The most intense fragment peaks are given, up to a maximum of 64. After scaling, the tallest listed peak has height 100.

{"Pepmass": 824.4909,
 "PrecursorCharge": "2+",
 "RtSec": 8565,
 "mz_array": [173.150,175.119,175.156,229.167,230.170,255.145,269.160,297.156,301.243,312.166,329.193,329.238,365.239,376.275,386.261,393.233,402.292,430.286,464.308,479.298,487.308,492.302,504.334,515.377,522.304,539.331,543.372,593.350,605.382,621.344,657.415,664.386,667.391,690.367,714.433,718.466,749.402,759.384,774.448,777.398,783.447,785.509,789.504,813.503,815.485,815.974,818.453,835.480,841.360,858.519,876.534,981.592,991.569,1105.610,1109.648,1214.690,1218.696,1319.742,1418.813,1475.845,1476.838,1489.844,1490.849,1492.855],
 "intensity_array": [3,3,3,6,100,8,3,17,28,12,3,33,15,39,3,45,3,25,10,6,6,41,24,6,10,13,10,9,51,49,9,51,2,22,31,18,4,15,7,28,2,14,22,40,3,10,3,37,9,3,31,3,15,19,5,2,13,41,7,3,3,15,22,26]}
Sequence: [+229.1629]-VTLNGVPAQPLGPR, confident
Modifications: a TMT 6/10/11-plex tag on the N-terminus
Elemental formula: C71[13C]4H127N20[15N]O20
Mass error: +0.1 ppm
Explained intensity: 46%
Cleavages seen: 10 of 13
Protein: Intercellular adhesion molecule 1 (ICAM1, P05362)
Organism: Homo sapiens
Order not shown by the fragments: P7-A8, P10-L11, G12-P13
Peaks accounted for: y1 at 175.119 | y3 at 329.193 | y5 at 539.331 | y6 at 667.391 | y8 at 835.480 | y10 at 991.569 | y11 at 1105.610 | y12 at 1218.696 | y13 at 1319.742 | b1 at 329.238 | b2 at 430.286 | b3 at 543.372 | b4 at 657.415 | b5 at 714.433 | b6 at 813.503 | b8 at 981.592 | b9 at 1109.648 | y2-NH3 at 255.145 | y3-NH3 at 312.166 | y5-NH3 at 522.304 | y8-NH3 at 818.453 | a1 at 301.243 | a2 at 402.292 | a3 at 515.377 | a6 at 785.509 | precursor-H2O++ at 815.485 | precursor-NH3++ at 815.974 | int PAQ at 297.156 | intact tag at 230.170

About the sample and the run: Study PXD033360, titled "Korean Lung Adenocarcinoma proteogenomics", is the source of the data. Organism of origin: Homo sapiens. Experimental condition: material: lung tissue; clinical group: never-smoker lung adenocarcinoma without EGFR or ALK alteration; extract: tryptic peptides, high-pH reversed-phase fraction, global proteome; fraction: 11. The digesting enzyme was trypsin. Measured on Q Exactive (HCD).